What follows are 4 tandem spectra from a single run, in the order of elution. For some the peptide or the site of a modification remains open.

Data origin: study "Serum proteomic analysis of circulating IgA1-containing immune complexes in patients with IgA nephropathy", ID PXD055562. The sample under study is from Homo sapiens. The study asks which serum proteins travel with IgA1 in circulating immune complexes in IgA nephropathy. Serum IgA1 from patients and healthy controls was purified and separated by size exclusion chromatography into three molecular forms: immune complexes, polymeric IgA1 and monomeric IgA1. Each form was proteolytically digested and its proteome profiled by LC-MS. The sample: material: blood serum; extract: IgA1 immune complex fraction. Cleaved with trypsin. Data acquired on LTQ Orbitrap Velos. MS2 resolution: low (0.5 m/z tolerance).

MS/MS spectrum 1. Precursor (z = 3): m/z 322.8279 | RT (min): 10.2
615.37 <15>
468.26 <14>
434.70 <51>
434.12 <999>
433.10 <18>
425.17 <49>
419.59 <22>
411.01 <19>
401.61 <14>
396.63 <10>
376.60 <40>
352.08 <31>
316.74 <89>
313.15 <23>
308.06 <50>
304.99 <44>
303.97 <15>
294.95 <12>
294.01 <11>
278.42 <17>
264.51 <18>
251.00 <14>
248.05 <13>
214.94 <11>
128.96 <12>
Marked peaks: {"y5++": 308.06, "y6++": 376.60, "y7++": 434.12, "b3+": 352.08, "y7-H2O++": 425.17, "precursor-H2O+++": 316.74}
Sequence: VDHFGYTK (prob. 0.99)
Formula: C45H63N11O13
Calculated mass: 965.4607 Da
Protein match: Apolipoprotein B-100 (APOB, P04114)
Residues: 735-742

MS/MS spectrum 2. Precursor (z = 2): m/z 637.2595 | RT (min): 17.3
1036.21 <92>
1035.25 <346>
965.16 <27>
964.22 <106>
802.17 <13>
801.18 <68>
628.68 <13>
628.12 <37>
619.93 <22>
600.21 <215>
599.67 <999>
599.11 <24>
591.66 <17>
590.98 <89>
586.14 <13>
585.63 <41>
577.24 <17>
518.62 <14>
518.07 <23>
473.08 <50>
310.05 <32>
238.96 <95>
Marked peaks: {"y2+": 238.96, "y3+": 310.05, "y4+": 473.08, "b7+": 801.18, "b8+": 964.22, "b9+": 1035.25, "b9++": 518.07, "b10++": 599.67, "precursor-H2O++": 628.12, "b7+ 13C": 802.17, "b8+ 13C": 965.16, "b9+ 13C": 1036.21}
Sequence: HSGEENFYAYG (prob. 0.99)
Formula: C57H72N14O20
Calculated mass: 1272.5047 Da
Protein match: C4b-binding protein alpha chain (C4BPA, P04003)
Residues: 186-196

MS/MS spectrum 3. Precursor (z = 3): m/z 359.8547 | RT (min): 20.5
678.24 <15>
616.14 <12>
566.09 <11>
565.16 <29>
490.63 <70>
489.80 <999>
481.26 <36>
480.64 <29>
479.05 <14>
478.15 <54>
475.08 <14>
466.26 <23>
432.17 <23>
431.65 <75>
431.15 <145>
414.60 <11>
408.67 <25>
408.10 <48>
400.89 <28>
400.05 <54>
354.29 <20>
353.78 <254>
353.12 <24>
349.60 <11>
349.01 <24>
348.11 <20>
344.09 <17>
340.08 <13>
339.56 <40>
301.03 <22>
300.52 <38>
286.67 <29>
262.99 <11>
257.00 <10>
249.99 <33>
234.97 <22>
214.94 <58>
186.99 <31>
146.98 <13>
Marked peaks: {"y2+": 249.99, "y4+": 478.15, "y5+": 565.16, "y6+": 678.24, "y6++": 339.56, "y7++": 408.10, "y8++": 489.80, "b3+": 400.05, "b5++": 300.52, "b8++": 466.26, "a2+": 234.97, "precursor-H2O+++": 353.78, "y4+ 13C": 479.05, "y5+ 13C": 566.09}
Sequence: VYHLSDLCK (prob. 0.90)
Formula: C48H76N12O14S
Calculated mass: 1076.5325 Da
Protein match: Immunoglobulin J chain (JCHAIN, P01591)
Residues: 84-92

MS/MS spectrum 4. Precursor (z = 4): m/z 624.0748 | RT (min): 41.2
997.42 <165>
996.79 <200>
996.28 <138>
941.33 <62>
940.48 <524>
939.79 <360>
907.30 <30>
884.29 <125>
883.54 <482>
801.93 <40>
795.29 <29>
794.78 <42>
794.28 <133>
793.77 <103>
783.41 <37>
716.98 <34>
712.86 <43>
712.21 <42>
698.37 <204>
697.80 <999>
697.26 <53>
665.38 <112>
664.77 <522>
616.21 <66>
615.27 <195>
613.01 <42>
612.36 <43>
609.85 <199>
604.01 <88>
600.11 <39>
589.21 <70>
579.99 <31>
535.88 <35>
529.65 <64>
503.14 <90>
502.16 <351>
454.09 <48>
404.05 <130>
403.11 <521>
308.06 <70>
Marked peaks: none
Sequence: no confident match